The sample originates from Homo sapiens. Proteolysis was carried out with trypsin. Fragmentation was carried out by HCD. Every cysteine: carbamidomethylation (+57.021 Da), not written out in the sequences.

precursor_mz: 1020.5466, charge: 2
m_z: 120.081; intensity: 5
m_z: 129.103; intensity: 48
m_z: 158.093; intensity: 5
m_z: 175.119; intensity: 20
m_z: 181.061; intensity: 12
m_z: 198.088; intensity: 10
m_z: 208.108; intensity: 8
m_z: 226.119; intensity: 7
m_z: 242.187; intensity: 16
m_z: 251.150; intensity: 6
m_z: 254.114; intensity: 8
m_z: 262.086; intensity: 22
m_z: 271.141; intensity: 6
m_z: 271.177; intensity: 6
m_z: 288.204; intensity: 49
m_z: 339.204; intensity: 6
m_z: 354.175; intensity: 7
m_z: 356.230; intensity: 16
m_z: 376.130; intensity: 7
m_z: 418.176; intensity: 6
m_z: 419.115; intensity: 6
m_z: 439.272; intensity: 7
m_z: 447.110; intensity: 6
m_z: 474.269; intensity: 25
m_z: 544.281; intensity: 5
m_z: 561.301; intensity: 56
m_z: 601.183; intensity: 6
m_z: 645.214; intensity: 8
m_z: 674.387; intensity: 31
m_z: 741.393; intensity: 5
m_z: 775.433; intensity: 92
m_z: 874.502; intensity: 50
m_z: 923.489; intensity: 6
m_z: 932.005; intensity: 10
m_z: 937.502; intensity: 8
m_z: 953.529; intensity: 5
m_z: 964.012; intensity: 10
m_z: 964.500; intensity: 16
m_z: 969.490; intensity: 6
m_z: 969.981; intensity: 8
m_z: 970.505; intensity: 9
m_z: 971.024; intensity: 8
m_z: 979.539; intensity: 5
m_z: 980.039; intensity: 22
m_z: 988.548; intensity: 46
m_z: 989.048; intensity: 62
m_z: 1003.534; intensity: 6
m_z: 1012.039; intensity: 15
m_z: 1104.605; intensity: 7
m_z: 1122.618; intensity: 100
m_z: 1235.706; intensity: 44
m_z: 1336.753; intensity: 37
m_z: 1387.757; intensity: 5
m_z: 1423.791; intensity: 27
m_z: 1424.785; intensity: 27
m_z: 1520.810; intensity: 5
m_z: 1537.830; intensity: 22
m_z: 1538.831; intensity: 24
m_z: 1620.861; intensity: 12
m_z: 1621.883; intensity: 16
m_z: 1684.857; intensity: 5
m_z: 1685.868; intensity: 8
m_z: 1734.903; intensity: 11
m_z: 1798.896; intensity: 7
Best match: IKNM[+15.9949]NSTLTFVTLSGELR
Confidence in the match: firm, 99%
Close rivals: -
Molecular formula: C88H150N24O29S; Mass error: +3.2 ppm; Bonds covered: 15 of 17; Protein: Phenazine biosynthesis-like domain-containing protein (PBLD, P30039); Location: 94-111; Neutral mass: 2039.079 Da; Stretches of unproven order: T9-F10, G15-E16
Explained peaks: 120.081 imm. F | 158.093 y_1-NH3 | 175.119 y_1 | 242.187 b_2 | 262.086 int. NM[+15.9949] | 271.177 y_2-NH3 | 288.204 y_2 | 339.204 b_3-NH3 | 356.230 b_3 | 376.130 int. NM[+15.9949]N | 474.269 y_4 | 561.301 y_5 | 674.387 y_6 | 741.393 b_7-CH4SO | 775.433 y_7 | 874.502 y_8 | 932.005 y_17-CH4SO^2 | 964.012 y_17^2 | 988.548 precursor-CH4SO^2 | 989.048 precursor-CH4SO^2+i | 1012.039 precursor-NH3^2 | 1104.605 y_10-H2O | 1122.618 y_10 | 1235.706 y_11 | 1336.753 y_12 | 1423.791 y_13 | 1424.785 y_13+i | 1520.810 y_14-NH3 | 1537.830 y_14 | 1538.831 y_14+i | 1620.861 y_15-CH4SO | 1684.857 y_15 | 1685.868 y_15+i | 1734.903 y_16-CH4SO | 1798.896 y_16